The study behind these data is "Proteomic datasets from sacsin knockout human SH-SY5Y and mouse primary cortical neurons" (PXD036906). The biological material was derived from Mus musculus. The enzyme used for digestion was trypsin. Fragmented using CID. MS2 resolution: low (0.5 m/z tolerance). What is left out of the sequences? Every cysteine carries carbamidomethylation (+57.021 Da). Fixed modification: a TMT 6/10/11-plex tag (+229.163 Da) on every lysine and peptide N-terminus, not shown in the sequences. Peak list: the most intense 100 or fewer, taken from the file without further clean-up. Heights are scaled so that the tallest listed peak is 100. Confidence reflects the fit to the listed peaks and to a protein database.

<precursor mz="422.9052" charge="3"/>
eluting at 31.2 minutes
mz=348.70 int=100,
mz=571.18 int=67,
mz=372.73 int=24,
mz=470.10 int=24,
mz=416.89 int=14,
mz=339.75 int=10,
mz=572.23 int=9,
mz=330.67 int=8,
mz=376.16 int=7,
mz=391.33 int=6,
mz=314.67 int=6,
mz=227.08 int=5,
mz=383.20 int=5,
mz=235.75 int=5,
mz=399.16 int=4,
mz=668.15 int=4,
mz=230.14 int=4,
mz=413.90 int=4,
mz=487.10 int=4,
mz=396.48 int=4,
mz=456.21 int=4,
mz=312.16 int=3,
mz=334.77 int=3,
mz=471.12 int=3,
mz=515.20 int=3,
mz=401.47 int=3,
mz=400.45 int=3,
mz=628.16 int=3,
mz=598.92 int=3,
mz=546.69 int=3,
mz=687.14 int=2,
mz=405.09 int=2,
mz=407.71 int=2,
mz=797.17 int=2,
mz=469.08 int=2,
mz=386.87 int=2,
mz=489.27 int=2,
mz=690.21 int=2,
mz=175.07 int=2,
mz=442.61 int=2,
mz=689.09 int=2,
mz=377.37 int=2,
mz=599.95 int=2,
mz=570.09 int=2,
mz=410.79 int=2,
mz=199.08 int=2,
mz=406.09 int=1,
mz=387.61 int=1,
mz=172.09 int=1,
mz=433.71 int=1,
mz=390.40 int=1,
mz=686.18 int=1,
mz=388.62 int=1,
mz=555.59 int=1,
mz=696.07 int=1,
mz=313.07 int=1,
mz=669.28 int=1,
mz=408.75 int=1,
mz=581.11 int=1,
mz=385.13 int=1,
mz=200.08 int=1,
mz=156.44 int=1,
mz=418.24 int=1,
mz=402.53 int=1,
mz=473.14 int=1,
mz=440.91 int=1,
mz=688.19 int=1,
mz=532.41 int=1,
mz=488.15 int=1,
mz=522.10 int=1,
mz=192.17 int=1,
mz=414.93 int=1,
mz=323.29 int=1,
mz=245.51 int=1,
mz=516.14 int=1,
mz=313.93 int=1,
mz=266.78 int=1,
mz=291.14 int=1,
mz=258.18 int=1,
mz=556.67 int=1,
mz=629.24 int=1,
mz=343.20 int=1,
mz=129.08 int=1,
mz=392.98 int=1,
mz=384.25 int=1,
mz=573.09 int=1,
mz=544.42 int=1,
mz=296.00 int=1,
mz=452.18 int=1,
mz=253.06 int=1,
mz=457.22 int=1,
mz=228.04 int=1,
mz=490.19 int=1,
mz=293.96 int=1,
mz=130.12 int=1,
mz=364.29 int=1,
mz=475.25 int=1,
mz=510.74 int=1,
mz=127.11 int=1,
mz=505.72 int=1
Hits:
1. LLDPESAHR (prob. 0.99)
Modified residues: only the fixed ones
Elemental formula: C52[13C]4H92N15[15N]O17
Explained intensity: 62%
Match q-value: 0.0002
Organism: Mus musculus
Peak labels:
235.75 y4^2
312.16 y2
334.77 b4^2
339.75 y6-H2O^2
348.70 y6^2
383.20 y3
384.25 y3 13C
399.16 b5^2
416.89 p-H2O^3
456.21 b2
457.22 b2 13C
470.10 y4
471.12 y4 13C
546.69 b8^2
571.18 b3
572.23 b3 13C
668.15 b4
669.28 b4 13C